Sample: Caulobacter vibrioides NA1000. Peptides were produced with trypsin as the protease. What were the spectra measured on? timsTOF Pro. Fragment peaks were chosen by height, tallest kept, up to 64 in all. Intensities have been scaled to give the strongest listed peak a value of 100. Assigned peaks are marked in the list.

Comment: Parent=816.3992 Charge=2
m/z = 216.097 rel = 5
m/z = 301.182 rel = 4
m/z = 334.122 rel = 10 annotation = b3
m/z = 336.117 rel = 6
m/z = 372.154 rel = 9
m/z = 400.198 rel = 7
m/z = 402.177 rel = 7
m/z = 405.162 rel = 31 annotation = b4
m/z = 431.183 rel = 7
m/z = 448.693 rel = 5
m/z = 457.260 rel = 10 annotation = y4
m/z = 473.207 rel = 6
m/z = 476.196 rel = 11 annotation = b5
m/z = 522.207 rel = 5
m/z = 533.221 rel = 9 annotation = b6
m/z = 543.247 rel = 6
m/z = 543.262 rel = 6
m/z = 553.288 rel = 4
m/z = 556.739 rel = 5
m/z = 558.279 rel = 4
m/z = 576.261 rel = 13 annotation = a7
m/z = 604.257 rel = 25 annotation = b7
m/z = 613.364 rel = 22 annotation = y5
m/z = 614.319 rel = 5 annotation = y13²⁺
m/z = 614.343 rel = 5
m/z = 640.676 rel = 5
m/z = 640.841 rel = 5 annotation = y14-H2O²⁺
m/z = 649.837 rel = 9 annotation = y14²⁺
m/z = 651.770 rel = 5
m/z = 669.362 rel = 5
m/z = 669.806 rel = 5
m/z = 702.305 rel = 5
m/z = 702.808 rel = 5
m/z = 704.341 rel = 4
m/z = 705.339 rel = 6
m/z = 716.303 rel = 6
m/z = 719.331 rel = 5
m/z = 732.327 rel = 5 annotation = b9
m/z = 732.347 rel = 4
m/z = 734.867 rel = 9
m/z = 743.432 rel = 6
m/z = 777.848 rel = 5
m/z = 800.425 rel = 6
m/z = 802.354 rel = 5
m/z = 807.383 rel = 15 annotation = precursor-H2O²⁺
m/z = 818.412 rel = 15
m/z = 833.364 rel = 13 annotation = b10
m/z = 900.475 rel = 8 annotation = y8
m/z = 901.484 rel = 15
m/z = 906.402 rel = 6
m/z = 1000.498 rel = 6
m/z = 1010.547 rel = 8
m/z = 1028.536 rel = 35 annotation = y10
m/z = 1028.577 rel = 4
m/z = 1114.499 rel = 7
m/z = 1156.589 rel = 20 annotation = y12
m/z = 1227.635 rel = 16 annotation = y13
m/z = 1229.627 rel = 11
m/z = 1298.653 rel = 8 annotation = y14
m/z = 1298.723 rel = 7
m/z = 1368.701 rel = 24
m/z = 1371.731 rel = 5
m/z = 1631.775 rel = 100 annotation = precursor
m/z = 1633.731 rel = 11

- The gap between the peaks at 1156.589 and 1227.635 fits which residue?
  The spacing of 71.046 matches alanine (A), whose residue mass is 71.037.

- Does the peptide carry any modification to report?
  No, there is none to report.

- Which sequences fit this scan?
  MMAAAGAGATADRPLVE
Match confidence: 99%

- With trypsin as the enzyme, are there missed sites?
  Count: 0.

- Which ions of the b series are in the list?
  b3, b4, b5, b6, b7, b9 and b10.

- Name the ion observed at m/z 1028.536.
  mz=1028.536; ion=y10; description=the last 10 residues (GATADRPLVE), charge 1+

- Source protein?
  DUF2332 domain-containing protein (CCNA_03246, A0A0H3CCU0), residues 291 to 307.